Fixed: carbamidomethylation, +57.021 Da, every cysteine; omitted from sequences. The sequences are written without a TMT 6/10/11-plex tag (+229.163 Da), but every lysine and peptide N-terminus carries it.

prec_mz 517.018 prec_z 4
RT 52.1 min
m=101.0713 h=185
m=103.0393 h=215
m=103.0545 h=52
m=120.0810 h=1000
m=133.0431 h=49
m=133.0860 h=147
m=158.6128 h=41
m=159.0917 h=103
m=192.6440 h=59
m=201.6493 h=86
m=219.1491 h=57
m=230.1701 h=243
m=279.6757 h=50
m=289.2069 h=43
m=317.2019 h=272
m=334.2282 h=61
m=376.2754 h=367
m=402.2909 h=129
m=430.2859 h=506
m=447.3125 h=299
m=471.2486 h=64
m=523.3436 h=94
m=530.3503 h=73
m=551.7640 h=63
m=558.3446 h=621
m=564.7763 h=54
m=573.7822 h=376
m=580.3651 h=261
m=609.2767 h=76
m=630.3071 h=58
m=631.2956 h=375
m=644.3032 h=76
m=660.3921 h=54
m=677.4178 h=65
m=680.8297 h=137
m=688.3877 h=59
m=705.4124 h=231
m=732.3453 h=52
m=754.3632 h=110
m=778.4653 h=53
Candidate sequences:
1. SIQFVDWCPTGFK plus a sodium ion in place of a proton (+21.982 Da), site not determined	0.90
Protein match: Tubulin alpha chain (F5ANI9)
Protein positions: 340-352
Neutral mass: 2064.043 Da
Identified fragments: {"120.0810": "imm(F)", "558.3446": "b_3", "430.2859": "b_2", "631.2956": "y_8 2+", "376.2754": "y_1", "317.2019": "b_1", "580.3651": "y_3", "230.1701": "whole tag", "705.4124": "b_4", "101.0713": "imm(Q)", "680.8297": "y_9 2+", "402.2909": "a_2", "754.3632": "y_10 2+", "159.0917": "imm(W)", "523.3436": "y_2", "530.3503": "a_3", "677.4178": "a_4", "688.3877": "b_4-NH3", "778.4653": "y_5", "133.0431": "imm(C(cam))", "289.2069": "a_1"}

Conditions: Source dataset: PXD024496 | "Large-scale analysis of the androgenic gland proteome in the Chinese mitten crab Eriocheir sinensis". Biological source: Eriocheir sinensis. Proteome profiling of the androgenic gland of the Chinese mitten crab, part of a genome project that combined multiple omics to study sexual development. Androgenic gland samples from three crabs were analysed with no experimental groups. Conditions of this sample: material: androgenic gland. Enzyme used for proteolysis: trypsin. Instrument = Q Exactive HF; fragmentation = HCD.